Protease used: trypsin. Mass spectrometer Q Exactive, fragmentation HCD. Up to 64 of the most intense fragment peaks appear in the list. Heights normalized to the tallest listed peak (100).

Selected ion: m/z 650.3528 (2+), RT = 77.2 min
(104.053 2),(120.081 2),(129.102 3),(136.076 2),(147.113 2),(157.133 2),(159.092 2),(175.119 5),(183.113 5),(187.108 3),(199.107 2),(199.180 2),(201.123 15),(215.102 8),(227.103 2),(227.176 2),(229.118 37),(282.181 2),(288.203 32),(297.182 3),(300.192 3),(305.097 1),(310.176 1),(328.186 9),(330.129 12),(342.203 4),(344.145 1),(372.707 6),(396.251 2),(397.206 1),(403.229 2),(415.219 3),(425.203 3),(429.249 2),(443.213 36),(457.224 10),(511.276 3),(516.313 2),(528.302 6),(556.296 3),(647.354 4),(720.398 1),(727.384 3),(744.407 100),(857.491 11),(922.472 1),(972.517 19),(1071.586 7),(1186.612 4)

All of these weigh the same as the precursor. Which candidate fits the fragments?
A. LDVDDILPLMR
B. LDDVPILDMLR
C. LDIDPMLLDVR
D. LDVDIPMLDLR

Result: D, LDVDIPMLDLR.

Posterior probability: 99%
Marked peaks:
ion	m/z
y1	175.119
y2	288.203
y3	403.229
y4	516.313
y5	647.354
y6	744.407
y6++	372.707
y7	857.491
y7++	429.249
y8	972.517
y9	1071.586
y10	1186.612
b2	229.118
b3	328.186
b4	443.213
b5	556.296
y6-NH3	727.384
b3-H2O	310.176
b4-H2O	425.203
a2	201.123
a3	300.192
a4	415.219
a5	528.302
int. DV-CO	187.108
int. DV	215.102
int. DVD	330.129
int. LDL	342.203
immonium M	104.053